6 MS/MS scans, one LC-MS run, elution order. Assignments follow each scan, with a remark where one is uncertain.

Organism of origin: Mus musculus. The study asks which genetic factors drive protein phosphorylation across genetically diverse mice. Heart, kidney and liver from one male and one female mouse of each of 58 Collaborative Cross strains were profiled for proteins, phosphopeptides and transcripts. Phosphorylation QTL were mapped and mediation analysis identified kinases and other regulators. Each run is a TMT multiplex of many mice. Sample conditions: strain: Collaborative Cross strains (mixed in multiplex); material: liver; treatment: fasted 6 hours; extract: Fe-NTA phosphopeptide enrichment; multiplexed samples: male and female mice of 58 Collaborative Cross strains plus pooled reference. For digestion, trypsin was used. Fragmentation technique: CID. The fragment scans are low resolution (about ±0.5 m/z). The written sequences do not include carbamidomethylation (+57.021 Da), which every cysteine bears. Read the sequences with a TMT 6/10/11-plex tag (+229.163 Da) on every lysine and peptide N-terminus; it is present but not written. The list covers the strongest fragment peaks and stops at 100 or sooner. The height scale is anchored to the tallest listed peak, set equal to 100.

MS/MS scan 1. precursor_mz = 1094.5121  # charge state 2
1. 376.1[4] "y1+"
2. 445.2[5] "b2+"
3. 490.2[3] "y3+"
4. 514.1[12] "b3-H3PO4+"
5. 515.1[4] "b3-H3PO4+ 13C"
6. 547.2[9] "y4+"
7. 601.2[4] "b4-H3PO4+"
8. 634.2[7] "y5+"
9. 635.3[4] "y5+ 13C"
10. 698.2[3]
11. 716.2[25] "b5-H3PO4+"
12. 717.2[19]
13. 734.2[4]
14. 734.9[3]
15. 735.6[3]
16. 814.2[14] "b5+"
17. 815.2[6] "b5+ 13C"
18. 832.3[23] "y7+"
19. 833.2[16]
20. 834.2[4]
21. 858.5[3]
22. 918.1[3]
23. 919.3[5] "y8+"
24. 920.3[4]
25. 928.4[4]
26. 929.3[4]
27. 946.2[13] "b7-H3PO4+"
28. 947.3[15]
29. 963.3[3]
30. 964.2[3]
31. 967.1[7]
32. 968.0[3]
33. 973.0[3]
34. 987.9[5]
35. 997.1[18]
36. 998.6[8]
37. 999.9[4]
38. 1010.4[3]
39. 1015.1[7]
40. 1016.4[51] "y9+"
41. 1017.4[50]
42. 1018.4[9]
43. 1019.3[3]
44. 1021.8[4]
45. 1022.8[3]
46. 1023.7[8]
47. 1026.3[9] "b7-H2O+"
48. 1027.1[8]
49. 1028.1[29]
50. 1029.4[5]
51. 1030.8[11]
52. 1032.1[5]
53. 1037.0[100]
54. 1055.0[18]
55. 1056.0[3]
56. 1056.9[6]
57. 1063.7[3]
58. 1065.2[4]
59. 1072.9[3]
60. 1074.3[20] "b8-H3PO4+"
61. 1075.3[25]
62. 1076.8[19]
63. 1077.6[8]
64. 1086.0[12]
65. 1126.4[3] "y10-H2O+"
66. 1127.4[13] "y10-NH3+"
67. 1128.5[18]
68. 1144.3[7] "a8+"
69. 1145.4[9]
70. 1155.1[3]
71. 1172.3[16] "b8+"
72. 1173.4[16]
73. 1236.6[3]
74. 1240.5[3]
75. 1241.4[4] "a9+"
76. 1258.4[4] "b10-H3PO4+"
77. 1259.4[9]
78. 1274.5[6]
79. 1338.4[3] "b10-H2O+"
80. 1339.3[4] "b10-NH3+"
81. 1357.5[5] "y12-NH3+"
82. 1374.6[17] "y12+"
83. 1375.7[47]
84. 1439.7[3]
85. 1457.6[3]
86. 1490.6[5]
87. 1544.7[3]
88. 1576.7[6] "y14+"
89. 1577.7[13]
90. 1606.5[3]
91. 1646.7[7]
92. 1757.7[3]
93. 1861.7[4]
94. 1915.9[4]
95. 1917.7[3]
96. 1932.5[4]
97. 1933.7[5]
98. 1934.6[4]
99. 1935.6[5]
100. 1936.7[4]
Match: SQS[+79.9663]SDTEQPSPTSGGGK (confidence 0.65); S[+79.9663]QSSDTEQPSPTSGGGK (confidence 0.15); SQSS[+79.9663]DTEQPSPTSGGGK (confidence 0.15)
Localization is not certain.
From protein: Eukaryotic translation initiation factor 4B (Eif4b, Q8BGD9)

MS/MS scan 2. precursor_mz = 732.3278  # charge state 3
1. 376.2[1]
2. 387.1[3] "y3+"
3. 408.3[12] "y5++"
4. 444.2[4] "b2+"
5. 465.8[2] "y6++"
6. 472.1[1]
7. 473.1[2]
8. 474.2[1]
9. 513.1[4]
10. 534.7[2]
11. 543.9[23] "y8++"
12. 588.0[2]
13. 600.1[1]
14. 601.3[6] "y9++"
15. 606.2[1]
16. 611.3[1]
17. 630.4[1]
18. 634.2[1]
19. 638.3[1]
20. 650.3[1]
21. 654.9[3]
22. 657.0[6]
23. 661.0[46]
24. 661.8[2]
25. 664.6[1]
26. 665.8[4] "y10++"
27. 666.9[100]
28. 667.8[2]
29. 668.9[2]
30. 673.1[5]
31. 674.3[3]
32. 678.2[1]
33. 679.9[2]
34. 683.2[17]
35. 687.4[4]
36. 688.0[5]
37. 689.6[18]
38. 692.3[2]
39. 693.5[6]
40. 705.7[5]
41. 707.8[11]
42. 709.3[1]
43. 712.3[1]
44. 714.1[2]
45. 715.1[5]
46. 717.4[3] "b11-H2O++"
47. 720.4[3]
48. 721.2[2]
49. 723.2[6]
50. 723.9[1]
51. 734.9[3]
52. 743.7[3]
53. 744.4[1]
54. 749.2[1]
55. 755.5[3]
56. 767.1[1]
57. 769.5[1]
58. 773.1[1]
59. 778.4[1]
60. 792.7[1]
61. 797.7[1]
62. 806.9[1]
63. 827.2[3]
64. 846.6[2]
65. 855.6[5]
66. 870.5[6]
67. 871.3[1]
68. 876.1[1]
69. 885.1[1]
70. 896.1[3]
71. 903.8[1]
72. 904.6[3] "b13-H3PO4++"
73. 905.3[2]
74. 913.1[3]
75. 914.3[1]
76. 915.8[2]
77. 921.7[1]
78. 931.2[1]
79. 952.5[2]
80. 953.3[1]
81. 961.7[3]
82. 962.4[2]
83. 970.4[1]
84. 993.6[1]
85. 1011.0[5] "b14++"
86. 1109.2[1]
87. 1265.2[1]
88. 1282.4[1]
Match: VDS[+79.9663]S[+79.9663]SEDGVDAKPDR (confidence 0.60); VDS[+79.9663]SS[+79.9663]EDGVDAKPDR (confidence 0.35)
Localization is not certain.
From protein: Caspase-7 (Casp7, P97864)

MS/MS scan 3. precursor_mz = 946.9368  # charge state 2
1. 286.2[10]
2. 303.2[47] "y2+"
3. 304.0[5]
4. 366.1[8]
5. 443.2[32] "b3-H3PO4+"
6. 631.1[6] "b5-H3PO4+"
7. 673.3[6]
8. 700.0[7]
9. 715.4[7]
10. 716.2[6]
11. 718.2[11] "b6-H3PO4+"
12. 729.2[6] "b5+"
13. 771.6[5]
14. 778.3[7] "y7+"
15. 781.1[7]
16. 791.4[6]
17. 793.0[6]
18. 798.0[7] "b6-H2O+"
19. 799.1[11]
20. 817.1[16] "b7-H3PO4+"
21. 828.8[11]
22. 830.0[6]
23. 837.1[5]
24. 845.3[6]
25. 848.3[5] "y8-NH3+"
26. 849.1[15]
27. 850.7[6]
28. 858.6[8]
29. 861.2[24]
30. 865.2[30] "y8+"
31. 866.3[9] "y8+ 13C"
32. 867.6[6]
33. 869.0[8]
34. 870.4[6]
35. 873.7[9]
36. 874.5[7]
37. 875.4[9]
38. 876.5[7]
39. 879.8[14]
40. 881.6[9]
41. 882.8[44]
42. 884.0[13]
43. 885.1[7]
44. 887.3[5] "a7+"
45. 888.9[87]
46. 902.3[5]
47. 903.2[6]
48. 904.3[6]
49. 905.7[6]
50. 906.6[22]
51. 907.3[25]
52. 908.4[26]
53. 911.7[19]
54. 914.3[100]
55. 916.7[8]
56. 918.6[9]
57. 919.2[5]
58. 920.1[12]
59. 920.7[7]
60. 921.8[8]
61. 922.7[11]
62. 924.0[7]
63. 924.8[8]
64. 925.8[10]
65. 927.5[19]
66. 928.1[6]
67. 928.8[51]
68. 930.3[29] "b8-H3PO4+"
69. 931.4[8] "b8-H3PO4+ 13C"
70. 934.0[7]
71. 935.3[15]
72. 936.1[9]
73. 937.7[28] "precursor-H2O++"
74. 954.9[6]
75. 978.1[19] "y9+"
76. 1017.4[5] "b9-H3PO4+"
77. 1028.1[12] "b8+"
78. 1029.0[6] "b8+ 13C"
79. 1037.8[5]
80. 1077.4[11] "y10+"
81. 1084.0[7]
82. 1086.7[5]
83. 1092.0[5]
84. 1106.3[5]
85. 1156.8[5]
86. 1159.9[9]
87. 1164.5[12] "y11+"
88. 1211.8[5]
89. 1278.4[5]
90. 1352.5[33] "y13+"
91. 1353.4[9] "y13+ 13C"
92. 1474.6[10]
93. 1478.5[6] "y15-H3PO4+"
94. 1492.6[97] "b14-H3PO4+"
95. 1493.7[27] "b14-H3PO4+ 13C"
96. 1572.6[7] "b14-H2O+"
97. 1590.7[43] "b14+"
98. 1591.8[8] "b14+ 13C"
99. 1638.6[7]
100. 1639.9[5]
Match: SGS[+79.9663]GMSVISSSSVDQR (confidence 0.80); S[+79.9663]GSGMSVISSSSVDQR (confidence 0.15)
Localization is not certain.
From protein: Intersectin-1 (Itsn1, Q9Z0R4)

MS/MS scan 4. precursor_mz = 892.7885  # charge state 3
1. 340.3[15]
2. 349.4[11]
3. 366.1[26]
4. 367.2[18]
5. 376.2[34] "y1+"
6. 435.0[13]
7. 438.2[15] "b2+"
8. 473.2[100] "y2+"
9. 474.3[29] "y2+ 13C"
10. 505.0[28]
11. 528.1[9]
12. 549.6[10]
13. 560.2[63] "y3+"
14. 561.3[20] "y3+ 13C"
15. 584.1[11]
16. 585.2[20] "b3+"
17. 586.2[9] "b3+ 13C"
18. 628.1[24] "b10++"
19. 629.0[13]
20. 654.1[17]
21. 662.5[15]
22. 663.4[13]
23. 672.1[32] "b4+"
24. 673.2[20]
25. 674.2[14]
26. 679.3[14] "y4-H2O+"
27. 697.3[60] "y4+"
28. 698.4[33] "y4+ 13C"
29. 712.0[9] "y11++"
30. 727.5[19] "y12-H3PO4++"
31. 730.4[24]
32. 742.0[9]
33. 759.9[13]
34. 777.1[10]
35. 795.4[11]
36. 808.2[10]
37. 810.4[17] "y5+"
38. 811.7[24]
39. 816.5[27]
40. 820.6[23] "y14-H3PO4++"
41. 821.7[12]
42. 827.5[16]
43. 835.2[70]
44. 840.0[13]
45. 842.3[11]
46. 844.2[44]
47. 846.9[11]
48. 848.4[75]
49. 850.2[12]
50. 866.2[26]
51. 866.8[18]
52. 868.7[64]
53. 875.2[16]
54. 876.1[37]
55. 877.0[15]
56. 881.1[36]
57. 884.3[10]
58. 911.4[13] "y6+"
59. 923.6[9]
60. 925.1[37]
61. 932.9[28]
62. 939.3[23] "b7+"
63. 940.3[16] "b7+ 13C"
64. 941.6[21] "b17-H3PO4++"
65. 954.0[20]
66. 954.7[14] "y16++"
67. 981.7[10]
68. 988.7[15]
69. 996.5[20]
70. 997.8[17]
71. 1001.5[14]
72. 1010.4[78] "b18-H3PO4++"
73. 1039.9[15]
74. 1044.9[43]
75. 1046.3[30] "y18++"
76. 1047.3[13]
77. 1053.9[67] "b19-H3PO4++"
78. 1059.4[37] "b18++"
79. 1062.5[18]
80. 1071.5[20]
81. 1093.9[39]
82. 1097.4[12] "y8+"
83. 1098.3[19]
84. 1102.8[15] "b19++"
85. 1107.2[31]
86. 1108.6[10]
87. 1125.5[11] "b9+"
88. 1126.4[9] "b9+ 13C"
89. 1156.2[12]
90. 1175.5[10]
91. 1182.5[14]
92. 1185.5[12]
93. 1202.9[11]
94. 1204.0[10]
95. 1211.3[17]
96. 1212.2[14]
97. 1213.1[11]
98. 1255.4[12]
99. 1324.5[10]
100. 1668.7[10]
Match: HAFSPVASVESAS[+79.9663]GETLHSPK (confidence 0.75); HAFSPVASVES[+79.9663]ASGETLHSPK (confidence 0.20)
Localization is not certain.
From protein: Alpha-2-HS-glycoprotein (Ahsg, P29699)

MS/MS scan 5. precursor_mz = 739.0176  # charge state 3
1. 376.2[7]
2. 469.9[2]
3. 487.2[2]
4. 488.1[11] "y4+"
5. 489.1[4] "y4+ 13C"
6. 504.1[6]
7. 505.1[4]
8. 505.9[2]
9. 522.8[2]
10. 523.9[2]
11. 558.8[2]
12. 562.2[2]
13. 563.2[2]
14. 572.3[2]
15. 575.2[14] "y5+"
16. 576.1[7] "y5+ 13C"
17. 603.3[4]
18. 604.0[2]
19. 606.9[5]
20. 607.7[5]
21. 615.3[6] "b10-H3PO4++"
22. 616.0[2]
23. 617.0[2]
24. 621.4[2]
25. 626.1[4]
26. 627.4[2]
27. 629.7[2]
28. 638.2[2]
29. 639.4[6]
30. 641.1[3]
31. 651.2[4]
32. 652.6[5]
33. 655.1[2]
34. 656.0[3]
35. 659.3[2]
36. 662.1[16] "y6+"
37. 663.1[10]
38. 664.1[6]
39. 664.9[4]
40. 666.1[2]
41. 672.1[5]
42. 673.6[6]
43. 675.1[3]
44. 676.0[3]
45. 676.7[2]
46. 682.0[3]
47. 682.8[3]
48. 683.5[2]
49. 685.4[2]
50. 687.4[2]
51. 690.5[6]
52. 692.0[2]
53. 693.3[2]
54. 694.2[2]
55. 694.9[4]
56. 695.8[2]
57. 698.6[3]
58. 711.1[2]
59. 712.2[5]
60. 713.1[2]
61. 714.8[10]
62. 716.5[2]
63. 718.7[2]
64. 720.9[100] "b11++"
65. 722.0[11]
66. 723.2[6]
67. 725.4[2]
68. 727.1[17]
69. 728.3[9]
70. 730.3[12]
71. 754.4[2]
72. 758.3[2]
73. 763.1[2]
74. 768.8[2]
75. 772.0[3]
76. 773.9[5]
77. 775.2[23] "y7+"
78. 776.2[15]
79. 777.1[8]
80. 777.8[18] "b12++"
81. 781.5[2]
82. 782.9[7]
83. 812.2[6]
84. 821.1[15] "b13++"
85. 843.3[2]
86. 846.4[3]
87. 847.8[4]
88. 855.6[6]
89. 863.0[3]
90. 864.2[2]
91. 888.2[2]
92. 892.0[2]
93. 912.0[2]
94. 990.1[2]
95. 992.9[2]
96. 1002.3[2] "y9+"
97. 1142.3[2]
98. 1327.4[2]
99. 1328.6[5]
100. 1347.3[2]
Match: LLSS[+79.9663]SDDDANILSSPTDR (confidence 0.30); LLSSS[+79.9663]DDDANILSSPTDR (confidence 0.30); LLS[+79.9663]SSDDDANILSSPTDR (confidence 0.25)
Localization is not certain.
From protein: Mediator of RNA polymerase II transcription subunit 24 (Med24, Q99K74)

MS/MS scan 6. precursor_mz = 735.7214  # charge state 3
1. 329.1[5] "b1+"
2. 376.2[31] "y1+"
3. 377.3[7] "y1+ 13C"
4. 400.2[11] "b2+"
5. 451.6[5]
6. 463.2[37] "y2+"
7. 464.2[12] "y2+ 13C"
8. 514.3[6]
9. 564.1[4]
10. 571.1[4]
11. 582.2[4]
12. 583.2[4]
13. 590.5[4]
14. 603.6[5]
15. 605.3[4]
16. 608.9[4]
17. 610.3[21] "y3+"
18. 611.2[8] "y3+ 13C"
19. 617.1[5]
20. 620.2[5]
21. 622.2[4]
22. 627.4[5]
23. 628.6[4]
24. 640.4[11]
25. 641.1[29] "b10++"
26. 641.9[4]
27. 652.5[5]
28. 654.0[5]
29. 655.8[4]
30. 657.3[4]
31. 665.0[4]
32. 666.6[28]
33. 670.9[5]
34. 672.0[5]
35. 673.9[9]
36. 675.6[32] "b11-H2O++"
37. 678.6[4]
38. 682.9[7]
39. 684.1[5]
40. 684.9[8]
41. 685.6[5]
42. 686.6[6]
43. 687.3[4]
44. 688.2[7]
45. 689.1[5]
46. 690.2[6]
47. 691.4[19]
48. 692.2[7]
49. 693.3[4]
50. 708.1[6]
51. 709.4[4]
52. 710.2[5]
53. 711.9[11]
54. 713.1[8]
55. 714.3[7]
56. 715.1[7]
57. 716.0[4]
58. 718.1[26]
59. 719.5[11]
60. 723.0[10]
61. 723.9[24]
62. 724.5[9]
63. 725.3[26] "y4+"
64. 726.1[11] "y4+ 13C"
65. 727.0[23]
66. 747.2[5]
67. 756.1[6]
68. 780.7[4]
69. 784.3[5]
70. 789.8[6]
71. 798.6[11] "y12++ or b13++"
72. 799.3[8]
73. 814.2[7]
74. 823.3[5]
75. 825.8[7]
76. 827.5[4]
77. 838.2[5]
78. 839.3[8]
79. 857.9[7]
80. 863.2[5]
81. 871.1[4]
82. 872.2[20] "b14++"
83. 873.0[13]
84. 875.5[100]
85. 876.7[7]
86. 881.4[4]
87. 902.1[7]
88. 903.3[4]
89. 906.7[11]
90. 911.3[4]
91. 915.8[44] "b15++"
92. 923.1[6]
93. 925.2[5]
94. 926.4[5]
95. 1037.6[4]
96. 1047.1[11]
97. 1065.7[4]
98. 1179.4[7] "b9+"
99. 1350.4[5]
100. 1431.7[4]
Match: VAPLSSS[+79.9663]LDTSLDFSK (confidence 0.35); VAPLS[+79.9663]SSLDTSLDFSK (confidence 0.25); VAPLSS[+79.9663]SLDTSLDFSK (confidence 0.20); VAPLSSSLDT[+79.9663]SLDFSK (confidence 0.05)
Localization is not certain.
From protein: UV radiation resistance-associated protein (Uvrag, Q8K245)